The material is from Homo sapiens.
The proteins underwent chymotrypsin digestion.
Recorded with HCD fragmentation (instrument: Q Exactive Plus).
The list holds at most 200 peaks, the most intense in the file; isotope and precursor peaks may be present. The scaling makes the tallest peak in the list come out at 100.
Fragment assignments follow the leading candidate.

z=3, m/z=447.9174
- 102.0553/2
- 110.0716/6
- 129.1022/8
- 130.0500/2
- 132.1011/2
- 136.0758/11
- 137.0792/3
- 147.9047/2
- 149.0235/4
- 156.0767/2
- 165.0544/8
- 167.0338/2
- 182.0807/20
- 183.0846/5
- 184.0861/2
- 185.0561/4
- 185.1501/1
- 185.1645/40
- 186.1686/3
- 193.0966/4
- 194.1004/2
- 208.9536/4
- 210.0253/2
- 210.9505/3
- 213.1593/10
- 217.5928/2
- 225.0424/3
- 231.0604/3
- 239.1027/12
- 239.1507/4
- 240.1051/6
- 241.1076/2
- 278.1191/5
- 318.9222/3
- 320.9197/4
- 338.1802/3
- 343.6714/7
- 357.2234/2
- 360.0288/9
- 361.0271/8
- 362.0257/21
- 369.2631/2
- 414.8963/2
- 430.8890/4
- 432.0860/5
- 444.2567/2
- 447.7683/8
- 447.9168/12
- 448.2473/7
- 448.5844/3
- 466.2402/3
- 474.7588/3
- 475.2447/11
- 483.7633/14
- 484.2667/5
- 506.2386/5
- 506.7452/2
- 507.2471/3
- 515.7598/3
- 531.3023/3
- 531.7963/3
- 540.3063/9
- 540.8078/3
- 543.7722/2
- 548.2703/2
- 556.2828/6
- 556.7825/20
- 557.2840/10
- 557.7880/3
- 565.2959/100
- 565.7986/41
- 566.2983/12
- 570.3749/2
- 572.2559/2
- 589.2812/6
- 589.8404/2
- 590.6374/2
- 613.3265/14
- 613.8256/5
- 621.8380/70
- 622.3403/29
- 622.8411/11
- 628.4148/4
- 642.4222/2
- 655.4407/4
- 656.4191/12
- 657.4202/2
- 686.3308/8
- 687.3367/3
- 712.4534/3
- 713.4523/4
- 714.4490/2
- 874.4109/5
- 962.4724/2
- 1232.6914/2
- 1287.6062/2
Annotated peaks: 565.2959 -> y9++; 621.8380 -> y10++; 565.7986 -> y9++ isotope; 185.1645 -> a2; 622.3403 -> y10++ isotope; 182.0807 -> y1; 556.7825 -> y9-NH3++; 613.3265 -> y10-NH3++; 566.2983 -> y9++ 2nd isotope; 447.9168 -> precursor+++; 656.4191 -> b6; 622.8411 -> y10++ 2nd isotope; 136.0758 -> Y immonium; 475.2447 -> y3; 213.1593 -> b2; 557.2840 -> y9-NH3++ isotope; 686.3308 -> y5; 448.2473 -> precursor+++ isotope; 343.6714 -> y5++; 589.2812 -> y4; 110.0716 -> H immonium; 556.2828 -> y9-H2O++; 613.8256 -> y10-NH3++ isotope; 183.0846 -> y1 isotope; 874.4109 -> y7; 628.4148 -> a6; 448.5844 -> precursor+++ 2nd isotope; 515.7598 -> y8++; 687.3367 -> y5 isotope; 186.1686 -> a2 isotope; 338.1802 -> y2; 557.7880 -> y9-NH3++ 2nd isotope; 357.2234 -> int(VRT); 572.2559 -> y4-NH3; 444.2567 -> int(VRTS); 657.4202 -> b6 isotope; 414.8963 -> y10+++; 369.2631 -> int(IVR)
Top candidate: VIVRTSPNHRY
Match confidence: 99%
PTMs: none; Elemental formula: C59H96N20O16; Calculated monoisotopic mass: 1340.7313 Da; Explained intensity: 68%; Protein: Vesicle-fusing ATPase (NSF, P46459); Position in protein: 35-45; Observed mass: 1340.730 Da; Peptide ends: one end was not made by the enzyme; Residues whose order the peaks leave open: T5-S6